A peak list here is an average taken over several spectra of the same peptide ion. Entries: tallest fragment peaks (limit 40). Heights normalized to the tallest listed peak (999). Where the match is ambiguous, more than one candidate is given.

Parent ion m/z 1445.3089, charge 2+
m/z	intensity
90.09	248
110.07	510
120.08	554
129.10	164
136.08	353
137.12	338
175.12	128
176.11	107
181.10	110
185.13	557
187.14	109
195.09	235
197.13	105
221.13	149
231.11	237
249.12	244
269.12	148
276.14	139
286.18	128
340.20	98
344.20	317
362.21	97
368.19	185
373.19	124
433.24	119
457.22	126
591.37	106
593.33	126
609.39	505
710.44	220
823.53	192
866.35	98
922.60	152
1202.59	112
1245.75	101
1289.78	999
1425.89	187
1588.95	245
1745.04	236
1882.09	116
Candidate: FTIAASFGNVHGVYK[+8.0142]PGNVVLTPTILR[+10.0083]
Assignment confidence: 0.99
Elemental formula: C122[13C]12H211N29[15N]6O35
Matched intensity: 77%
Protein match: Fructose-bisphosphate aldolase class 2 (fbaA, P0AB71)
Location: 217-243
Order not shown by the fragments: F1-T2, A5-V10, P16-V19, P23-L26
Explained peaks:
110.07  Imm-H
120.08  Imm-F
136.08  Imm-Y
185.13  y1
195.09  HG internal
221.13  a2
231.11  b2-H2O
249.12  b2
269.12  PGN internal
286.18  TIA internal
344.20  b3-H2O
362.21  b3
368.19  PGNV internal
433.24  b4
457.22  HGVY internal
609.39  y5
710.44  y6
823.53  y7
922.60  y8
1202.59  b12
1289.78  y12
1425.89  y13
1588.95  y14
1745.04  y16
1882.09  y17

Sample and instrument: Taxonomy: Escherichia coli. The technique used to fragment the peptides was HCD.